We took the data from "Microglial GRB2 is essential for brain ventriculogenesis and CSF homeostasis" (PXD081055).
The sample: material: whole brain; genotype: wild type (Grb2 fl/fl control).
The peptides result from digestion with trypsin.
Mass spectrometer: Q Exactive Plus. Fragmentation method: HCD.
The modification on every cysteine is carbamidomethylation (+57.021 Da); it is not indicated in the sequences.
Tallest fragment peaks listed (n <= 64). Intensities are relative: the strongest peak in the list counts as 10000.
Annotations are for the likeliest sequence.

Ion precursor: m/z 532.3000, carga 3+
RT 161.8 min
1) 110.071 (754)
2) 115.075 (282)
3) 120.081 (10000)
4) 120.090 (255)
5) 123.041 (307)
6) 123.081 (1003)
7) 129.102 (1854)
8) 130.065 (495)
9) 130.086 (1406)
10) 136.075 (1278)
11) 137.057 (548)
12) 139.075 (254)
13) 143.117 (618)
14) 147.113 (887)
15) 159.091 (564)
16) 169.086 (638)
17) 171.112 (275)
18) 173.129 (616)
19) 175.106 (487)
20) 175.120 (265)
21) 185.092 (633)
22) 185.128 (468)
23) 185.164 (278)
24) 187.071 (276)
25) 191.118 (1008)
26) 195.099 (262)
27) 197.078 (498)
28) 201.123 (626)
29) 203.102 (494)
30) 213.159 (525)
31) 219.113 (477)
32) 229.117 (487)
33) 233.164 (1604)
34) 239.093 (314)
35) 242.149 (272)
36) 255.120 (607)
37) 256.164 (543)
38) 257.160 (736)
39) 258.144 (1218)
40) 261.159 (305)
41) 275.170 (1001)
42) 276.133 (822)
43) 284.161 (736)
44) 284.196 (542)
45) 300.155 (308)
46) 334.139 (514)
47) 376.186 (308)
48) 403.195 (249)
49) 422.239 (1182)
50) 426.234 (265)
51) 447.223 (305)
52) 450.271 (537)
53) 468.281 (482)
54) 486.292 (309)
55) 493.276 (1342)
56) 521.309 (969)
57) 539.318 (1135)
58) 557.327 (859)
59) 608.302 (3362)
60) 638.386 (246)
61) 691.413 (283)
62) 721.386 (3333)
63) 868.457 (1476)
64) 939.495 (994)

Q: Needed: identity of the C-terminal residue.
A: K = lysine.

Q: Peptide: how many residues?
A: It has 15 residues.

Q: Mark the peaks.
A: 147.113 y1 +K, 275.170 y2 +Q, 422.239 y3 +F, 493.276 y4 +A, 608.302 y5 +D, 721.386 y6 +L, 868.457 y7 +F, 939.495 y8 +A, 203.102 b2 +TT, 486.292 b5 +VLA, 557.327 b6 +A, 129.102 y1-H2O, 130.086 y1-NH3, 257.160 y2-H2O, 258.144 y2-NH3, 185.092 b2-H2O, 284.161 b3-H2O, 468.281 b5-H2O, 539.318 b6-H2O, 638.386 b7-H2O, 175.106 a2, 143.117 internal AV-CO, 171.112 internal AV, 173.129 internal TV-CO, 185.128 internal LA, 185.164 internal VL-CO, 187.071 internal DA, 191.118 internal AF-CO, 201.123 internal TV, 213.159 internal VL, 219.113 internal AF, 229.117 internal LD, 233.164 internal FL-CO, 242.149 internal AAV, 256.164 internal LAA, 261.159 internal FL, 276.133 internal FQ, 284.196 internal VLA, 300.155 internal LDA, 334.139 internal DAF, 376.186 internal FLD, 447.223 internal AFLD, 120.081 imm F

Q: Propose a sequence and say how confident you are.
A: TTVLAAVAFLDAFQK (prob. 99%)

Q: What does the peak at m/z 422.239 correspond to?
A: m/z 422.239 is due to y3, that is, the last 3 residues (FQK), charge 1+.

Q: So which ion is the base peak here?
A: The m/z 120.081 peak is imm F, meaning the immonium ion of phenylalanine.

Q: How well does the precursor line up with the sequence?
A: m/z calculated: 532.2995. Resulting error: +1.0 ppm.

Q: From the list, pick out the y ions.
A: y1, y2, y3, y4, y5, y6, y7 and y8.